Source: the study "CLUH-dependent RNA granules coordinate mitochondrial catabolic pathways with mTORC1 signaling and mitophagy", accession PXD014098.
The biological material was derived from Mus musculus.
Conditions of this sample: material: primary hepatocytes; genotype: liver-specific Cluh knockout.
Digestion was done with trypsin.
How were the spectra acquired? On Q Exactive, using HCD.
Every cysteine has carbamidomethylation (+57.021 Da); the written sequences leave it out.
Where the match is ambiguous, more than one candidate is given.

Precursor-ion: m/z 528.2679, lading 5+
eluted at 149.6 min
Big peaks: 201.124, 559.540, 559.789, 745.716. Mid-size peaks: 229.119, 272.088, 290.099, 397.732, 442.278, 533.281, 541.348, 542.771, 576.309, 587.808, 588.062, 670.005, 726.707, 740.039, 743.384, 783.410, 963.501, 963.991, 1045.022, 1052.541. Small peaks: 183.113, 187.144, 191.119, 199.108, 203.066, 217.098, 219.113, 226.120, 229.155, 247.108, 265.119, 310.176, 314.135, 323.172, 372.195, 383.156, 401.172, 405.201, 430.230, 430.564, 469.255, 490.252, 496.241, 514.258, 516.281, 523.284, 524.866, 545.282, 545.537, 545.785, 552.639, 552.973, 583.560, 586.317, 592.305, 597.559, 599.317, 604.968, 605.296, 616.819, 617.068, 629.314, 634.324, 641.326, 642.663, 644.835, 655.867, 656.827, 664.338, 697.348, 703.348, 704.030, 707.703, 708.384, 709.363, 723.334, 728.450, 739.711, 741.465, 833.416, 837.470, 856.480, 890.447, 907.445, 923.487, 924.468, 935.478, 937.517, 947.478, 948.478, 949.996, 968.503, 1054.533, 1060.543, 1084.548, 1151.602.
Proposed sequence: SSDLGGLWRFTEHVEEGRASLYK
Probability correct: 0.99
Modified residues: none; Elemental formula: C117H177N33O37; Precursor error: +1.8 ppm; Intensity explained: 30%; Cleavages seen: 13 of 22; Protein: Flavin-containing monooxygenase 1 (Fmo1, P50285); Residues: 34-56
Assigned peaks: 745.716 = y19^3+ | 726.707 = y18^3+ | 272.088 = b3-18 | 1052.541 = y9 | 576.309 = y10^2+ | 290.099 = b3 | 783.410 = y20^3+ | 670.005 = y16^3+ | 397.732 = y7^2+ | 310.176 = y2 | 496.241 = b13^3+ | 644.835 = y11^2+ | 430.230 = y11^3+ | 524.866 = p-17^5+ | 707.703 = y17^3+ | 1151.602 = y10 | 923.487 = y8 | 709.363 = y12^2+ | 833.416 = y14^2+